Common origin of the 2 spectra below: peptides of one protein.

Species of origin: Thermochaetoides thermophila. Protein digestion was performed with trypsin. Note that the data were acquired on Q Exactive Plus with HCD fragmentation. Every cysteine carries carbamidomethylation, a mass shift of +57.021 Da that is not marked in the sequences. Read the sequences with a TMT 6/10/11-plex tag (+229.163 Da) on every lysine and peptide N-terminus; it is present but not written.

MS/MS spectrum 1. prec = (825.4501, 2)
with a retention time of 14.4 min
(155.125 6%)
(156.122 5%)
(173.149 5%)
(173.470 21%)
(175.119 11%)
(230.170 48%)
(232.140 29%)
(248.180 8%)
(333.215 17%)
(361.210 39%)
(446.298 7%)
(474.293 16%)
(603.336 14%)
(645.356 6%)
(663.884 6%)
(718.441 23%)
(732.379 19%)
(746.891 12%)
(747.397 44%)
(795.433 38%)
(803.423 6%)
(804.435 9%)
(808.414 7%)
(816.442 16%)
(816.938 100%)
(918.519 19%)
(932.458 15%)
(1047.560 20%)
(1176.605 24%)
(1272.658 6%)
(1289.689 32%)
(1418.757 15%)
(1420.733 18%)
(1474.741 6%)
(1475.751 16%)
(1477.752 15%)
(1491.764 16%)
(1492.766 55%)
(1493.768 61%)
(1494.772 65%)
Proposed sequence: MIEEAEKEGR, probability 0.99
Peaks accounted for: 175.12 -> y1; 230.17 -> intact tag; 232.14 -> y2; 333.22 -> a1; 361.21 -> b1; 446.30 -> a2; 474.29 -> b2; 603.34 -> b3; 645.36 -> b7^2; 718.44 -> y4; 732.38 -> b4; 816.44 -> p-H2O^2; 816.94 -> p-NH3^2; 918.52 -> y6; 932.46 -> b6; 1047.56 -> y7; 1176.61 -> y8; 1272.66 -> y9-NH3; 1289.69 -> y9; 1418.76 -> b8

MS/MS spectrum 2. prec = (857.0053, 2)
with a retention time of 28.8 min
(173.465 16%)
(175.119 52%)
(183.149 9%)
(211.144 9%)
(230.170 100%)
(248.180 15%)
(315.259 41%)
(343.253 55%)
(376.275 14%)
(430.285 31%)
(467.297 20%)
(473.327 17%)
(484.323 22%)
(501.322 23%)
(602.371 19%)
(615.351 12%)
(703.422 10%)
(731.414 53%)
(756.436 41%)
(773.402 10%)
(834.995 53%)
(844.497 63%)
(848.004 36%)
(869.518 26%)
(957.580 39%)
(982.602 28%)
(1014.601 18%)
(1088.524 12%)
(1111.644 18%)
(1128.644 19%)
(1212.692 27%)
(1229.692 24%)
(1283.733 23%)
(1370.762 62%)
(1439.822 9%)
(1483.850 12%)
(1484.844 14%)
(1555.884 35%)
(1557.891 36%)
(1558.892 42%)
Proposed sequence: LSATELIGNTPLVR, probability 0.99
Peaks accounted for: 175.12 -> y1; 183.15 -> internal-PL-CO; 211.14 -> internal-PL; 230.17 -> intact tag; 315.26 -> a1; 343.25 -> b1; 430.29 -> b2; 467.30 -> y4-NH3; 473.33 -> a3; 484.32 -> y4; 501.32 -> b3; 602.37 -> b4; 703.42 -> a5; 731.41 -> b5; 756.44 -> y7; 844.50 -> b6; 848.00 -> p-H2O^2; 869.52 -> y8; 957.58 -> b7; 982.60 -> y9; 1014.60 -> b8; 1111.64 -> y10; 1128.64 -> b9; 1212.69 -> y11; 1229.69 -> b10; 1283.73 -> y12; 1370.76 -> y13; 1439.82 -> b12

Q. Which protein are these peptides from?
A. Cystathionine beta-synthase (CTHT_0022050, G0S402, Chaetomium thermophilum).

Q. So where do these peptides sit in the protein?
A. LSATELIGNTPLVR (23-36), MIEEAEKEGR (71-80).

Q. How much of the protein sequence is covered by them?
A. 24/532 residues (5%).